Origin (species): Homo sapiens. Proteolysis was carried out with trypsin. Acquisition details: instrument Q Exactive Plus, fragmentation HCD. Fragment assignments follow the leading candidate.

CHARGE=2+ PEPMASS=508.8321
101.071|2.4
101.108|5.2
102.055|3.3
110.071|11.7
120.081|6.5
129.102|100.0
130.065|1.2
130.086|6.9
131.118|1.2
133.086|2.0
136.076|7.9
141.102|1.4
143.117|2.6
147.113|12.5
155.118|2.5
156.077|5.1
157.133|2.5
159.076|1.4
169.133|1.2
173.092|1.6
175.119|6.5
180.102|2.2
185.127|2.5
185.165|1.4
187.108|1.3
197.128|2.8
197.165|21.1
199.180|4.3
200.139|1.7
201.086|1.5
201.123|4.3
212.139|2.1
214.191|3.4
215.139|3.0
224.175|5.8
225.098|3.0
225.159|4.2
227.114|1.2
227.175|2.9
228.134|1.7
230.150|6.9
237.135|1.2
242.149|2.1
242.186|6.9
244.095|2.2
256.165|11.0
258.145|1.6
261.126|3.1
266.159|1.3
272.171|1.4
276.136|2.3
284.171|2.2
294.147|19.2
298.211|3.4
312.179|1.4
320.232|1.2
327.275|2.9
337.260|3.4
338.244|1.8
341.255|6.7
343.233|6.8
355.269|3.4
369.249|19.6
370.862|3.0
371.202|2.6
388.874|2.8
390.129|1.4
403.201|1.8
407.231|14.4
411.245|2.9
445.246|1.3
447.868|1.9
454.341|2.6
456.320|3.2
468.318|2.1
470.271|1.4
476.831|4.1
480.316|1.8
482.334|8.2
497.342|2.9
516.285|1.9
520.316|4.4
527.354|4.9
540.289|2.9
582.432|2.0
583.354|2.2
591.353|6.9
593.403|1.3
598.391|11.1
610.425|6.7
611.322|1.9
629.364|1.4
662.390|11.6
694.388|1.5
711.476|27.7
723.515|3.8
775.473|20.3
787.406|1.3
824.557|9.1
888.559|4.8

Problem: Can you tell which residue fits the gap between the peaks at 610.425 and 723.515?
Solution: The separation is 113.090, consistent with leucine or isoleucine (L/I) at residue mass 113.084.

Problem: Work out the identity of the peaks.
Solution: y(1) +K at 147.113; y(2) +M[Oxidation] at 294.147; y(3) +I at 407.231; y(4) +I at 520.316; y(5) +A at 591.353; y(6) +A at 662.390; y(7) +L at 775.473; y(8) +I at 888.559; b(2) +KI at 242.186; b(3) +L at 355.269; b(5) +AA at 497.342; b(6) +I at 610.425; b(7) +I at 723.515; y(1)-H2O at 129.102; y(1)-NH3 at 130.086; y(2)-CH4SO at 230.150; y(2)-H2O at 276.136; y(3)-CH4SO at 343.233; y(4)-CH4SO at 456.320; y(5)-CH4SO at 527.354; y(6)-CH4SO at 598.391; y(7)-CH4SO at 711.476; y(8)-CH4SO at 824.557; b(2)-H2O at 224.175; b(2)-NH3 at 225.159; b(3)-H2O at 337.260; b(3)-NH3 at 338.244; b(5)-NH3 at 480.316; b(6)-NH3 at 593.403; a(1) at 101.108; a(2) at 214.191; a(3) at 327.275; a(6) at 582.432; precursor-CH4SO++ at 476.831; internal-LAA at 256.165; internal-ILA at 298.211; internal-ILAA at 369.249; internal-AIIM[Oxidation] at 445.246

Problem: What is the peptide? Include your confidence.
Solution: KILAAIIM[Oxidation]K
Assignment confidence: 0.99